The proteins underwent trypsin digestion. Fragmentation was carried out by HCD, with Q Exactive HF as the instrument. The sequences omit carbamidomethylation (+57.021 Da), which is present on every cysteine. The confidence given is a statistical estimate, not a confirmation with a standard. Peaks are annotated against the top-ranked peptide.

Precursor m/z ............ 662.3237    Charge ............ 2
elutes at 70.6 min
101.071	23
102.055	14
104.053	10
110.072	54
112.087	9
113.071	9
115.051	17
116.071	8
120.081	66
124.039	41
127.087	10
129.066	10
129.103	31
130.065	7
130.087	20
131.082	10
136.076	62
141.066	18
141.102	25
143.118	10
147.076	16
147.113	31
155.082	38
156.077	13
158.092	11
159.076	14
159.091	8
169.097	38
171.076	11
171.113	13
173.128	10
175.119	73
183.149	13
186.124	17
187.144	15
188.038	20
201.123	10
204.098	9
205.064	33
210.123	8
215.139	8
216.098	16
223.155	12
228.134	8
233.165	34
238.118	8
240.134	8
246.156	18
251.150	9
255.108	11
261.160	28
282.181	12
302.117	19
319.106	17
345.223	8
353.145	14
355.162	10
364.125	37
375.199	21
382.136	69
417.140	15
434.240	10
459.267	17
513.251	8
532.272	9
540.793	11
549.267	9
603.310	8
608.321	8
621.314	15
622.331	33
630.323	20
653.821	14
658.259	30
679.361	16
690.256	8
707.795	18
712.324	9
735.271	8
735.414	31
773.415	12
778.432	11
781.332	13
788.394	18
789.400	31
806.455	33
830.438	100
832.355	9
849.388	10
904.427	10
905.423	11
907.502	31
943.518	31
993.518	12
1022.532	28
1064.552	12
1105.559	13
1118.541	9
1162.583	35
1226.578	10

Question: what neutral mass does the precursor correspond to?
1322.633 Da [(m/z − 1.00728) × 2].

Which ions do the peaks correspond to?
175.119  y1
136.076  Y immonium
155.082  b2
1162.583  y11-CH4SO
806.455  y7
622.331  y5
735.414  y6
907.502  y8
1022.532  y9
630.323  precursor-CH4SO++
302.117  b3
459.267  y4
417.140  b4
353.145  b4-CH4SO
1105.559  y10-CH4SO
158.092  y1-NH3
104.053  M immonium
1226.578  y11
127.087  a2
112.087  R-NH3 immonium
238.118  b3-CH4SO
345.223  y3

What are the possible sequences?
#1 PGM(ox)DTALYNAVR (90%)
#2 P(ox)GMDTALYNAVR (10%)